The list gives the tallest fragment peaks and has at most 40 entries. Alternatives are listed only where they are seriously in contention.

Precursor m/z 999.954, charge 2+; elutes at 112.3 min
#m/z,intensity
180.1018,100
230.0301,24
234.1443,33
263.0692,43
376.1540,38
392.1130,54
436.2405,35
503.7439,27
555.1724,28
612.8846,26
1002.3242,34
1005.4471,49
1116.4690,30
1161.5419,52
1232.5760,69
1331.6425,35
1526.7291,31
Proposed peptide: IM[Oxidation]DEYVAGVSTW[Dioxidation]YTTSK (35%)
Assignments: 234.1443 (y2); 436.2405 (y4); 1005.4471 (y8); 1161.5419 (y10); 1232.5760 (y11); 1331.6425 (y12); 376.1540 (b3); 263.0692 (M[Oxidation]D internal); 392.1130 (M[Oxidation]DE internal); 555.1724 (M[Oxidation]DEY internal)

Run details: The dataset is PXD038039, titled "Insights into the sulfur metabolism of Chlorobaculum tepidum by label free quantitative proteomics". Species: Chlorobaculum tepidum TLS. Sample details: material: whole cell lysate; time: 20 hours post incubation. Digestion protease: trypsin. Peptide fragmentation: HCD.